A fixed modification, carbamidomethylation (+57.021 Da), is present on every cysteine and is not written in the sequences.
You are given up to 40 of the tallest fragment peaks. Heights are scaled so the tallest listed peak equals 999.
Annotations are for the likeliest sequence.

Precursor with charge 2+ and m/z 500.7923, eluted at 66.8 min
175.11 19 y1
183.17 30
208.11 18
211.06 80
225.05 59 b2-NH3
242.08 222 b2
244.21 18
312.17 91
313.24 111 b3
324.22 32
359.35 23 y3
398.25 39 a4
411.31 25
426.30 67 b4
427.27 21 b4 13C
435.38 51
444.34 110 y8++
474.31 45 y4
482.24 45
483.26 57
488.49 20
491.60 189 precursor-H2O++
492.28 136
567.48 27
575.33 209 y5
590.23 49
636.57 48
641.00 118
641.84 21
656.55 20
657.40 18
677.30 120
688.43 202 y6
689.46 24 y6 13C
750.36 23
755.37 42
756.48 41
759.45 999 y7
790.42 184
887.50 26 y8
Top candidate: IQAITDALR (99%)
Formula: C43H77N13O14
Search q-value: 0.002
Termini: one end was not made by the enzyme

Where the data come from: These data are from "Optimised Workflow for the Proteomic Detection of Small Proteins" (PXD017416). Species sampled: Bacillus subtilis subsp. subtilis str. 168. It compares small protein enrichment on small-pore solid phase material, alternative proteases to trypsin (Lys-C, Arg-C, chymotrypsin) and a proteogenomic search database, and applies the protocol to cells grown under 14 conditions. Conditions of this sample: strain: 168 trp+; material: cells; extract: trypsin digest; method: LTQ Orbitrap Elite, CID. Enzyme: trypsin. Peptides were fragmented with CID. Fragment masses are of low resolution, good to about 0.5 m/z.